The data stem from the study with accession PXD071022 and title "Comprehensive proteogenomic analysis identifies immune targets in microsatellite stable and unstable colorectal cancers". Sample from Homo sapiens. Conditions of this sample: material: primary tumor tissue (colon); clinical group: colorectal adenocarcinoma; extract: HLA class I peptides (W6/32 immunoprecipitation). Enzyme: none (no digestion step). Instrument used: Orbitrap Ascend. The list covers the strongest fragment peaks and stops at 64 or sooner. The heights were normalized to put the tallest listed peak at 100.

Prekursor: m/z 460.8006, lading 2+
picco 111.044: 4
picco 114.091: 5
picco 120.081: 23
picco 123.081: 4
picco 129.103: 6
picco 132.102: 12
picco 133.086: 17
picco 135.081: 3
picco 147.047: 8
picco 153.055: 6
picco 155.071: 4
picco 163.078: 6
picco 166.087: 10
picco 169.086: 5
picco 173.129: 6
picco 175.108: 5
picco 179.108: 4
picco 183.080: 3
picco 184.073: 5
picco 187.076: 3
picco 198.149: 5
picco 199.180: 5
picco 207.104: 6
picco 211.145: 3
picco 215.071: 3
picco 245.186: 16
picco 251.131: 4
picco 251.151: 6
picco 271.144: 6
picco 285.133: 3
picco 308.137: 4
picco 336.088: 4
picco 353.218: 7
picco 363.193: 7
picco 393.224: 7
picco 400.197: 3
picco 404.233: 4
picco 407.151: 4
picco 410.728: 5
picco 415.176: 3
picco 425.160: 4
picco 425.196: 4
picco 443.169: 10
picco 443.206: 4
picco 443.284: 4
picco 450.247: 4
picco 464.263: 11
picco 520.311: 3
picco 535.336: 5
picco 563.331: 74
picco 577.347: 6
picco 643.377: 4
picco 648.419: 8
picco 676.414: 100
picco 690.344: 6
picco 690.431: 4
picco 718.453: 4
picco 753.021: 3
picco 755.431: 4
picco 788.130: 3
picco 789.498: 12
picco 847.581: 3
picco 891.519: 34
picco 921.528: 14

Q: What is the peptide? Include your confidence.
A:
- LHAAAVLLL (98%)

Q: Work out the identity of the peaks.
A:
y1-H2O	114.091
y1	132.102
y2	245.186
b2	251.151
b4	393.224
b5	464.263
a6	535.336
b6	563.331
a7	648.419
b7	676.414
b8	789.498